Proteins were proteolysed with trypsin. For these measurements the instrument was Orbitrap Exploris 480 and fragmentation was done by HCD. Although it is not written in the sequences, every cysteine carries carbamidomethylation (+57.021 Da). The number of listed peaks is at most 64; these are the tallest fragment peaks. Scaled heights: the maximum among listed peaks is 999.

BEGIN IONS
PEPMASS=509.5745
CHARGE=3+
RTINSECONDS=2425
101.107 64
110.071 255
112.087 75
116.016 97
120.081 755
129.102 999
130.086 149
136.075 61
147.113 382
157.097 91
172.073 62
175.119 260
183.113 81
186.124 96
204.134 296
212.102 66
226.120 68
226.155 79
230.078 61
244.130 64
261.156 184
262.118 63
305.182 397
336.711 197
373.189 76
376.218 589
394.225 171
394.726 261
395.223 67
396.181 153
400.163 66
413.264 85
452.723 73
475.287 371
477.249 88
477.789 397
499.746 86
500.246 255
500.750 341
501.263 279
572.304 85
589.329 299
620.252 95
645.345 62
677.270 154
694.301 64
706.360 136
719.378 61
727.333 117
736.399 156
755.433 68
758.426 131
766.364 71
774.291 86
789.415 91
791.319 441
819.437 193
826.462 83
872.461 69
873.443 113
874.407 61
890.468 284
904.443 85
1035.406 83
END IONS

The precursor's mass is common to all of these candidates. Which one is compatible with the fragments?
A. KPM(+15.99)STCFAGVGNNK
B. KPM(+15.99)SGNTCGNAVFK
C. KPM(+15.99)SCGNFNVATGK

C fits best. Matched b and y ions by option: 4 for A, 3 for B and 12 for C.

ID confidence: 0.99
Annotation: a1 at 101.107 | immonium F at 120.081 | y1-H2O at 129.102 | y1-NH3 at 130.086 | y1 at 147.113 | internal GN at 172.073 | y2-H2O at 186.124 | y2 at 204.134 | b2 at 226.155 | internal NF at 262.118 | y3 at 305.182 | b3 at 373.189 | y4 at 376.218 | y5 at 475.287 | y6-NH3 at 572.304 | y6 at 589.329 | b5 at 620.252 | b6 at 677.270 | y7-NH3 at 719.378 | y7 at 736.399 | b7-NH3 at 774.291 | b7 at 791.319 | b9-NH3 at 1035.406